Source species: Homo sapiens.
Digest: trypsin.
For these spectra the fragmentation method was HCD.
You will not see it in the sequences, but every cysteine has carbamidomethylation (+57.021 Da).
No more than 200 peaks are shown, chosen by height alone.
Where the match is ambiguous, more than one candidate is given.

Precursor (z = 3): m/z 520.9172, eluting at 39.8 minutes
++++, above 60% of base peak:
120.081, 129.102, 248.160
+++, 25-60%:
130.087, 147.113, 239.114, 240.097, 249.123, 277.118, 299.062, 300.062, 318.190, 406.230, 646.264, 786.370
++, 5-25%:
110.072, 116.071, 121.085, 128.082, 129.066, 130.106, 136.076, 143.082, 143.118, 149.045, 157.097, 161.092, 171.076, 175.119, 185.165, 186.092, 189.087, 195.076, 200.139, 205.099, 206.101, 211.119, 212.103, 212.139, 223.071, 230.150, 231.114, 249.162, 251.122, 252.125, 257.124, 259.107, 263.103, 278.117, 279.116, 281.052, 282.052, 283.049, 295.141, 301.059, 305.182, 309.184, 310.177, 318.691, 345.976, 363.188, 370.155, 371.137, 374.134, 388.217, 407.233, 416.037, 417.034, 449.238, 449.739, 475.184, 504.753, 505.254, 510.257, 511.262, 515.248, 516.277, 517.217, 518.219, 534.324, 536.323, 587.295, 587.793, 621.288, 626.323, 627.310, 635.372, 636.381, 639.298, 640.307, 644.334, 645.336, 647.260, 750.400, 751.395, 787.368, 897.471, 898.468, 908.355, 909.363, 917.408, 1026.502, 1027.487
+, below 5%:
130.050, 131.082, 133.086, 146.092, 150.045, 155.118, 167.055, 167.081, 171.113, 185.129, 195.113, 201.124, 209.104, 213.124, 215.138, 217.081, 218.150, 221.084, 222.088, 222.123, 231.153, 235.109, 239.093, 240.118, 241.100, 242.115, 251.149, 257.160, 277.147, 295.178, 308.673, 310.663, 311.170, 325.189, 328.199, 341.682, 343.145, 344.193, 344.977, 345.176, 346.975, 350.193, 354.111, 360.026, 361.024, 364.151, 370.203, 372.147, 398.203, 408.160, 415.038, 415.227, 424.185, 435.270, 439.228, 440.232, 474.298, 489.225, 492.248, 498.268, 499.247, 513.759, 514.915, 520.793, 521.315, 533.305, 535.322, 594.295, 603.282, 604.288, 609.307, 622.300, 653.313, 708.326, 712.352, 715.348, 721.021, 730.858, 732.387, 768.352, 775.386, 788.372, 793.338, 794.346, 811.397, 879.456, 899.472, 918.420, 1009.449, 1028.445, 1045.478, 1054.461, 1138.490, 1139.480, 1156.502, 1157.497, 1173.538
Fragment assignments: y1 (147.113), y2 (218.150), y3 (305.182), y4 (406.230), y5 (534.324), y6 (635.372), y6^2+ (318.190), y7 (750.400), y8 (897.471), y8^2+ (449.238), y9 (1026.502), y9^2+ (513.759), y10^2+ (587.295), b2 (257.124), y1-H2O (129.102), y1-NH3 (130.087), y2-H2O (200.139), y2-NH3 (201.124), y4-H2O (388.217), y6-H2O^2+ (309.184), y7-H2O (732.387), y8-H2O (879.456), y9-H2O^2+ (504.753), y12-NH3^2+ (708.326), b2-H2O (239.114), b2-NH3 (240.097), b3-H2O (370.155), b3-NH3 (371.137), b5-H2O (646.264), b6-H2O (793.338), b7-H2O (908.355), b9-NH3 (1138.490), p-H2O^3+ (514.915), DTK internal (345.176), FDT internal (364.151), MFE internal (408.160), FEF internal (424.185), FDTK internal (492.248), imm(F) (120.081), imm(F) M+1 (121.085), y1-H2O M+1 (130.106), b2-H2O M+1 (240.118), b2-NH3 M+1 (241.100), y6^2+ M+1 (318.691), y4 M+1 (407.233), y8^2+ M+1 (449.739), y9-H2O^2+ M+1 (505.254), y5 M+1 (535.322), y10^2+ M+1 (587.793), y6 M+1 (636.381), b6-H2O M+1 (794.346), y8 M+1 (898.468), y8 M+2 (899.472), b7-H2O M+1 (909.363)
Matches: {"QQMFEFDTKTSAK": 0.99}
PTMs: none
Monoisotopic mass: 1559.7290 Da
Precursor mass error: +0.5 ppm
Explained intensity: 41%
Precursor neutral mass: 1559.730 Da
Residues the ladder does not order: none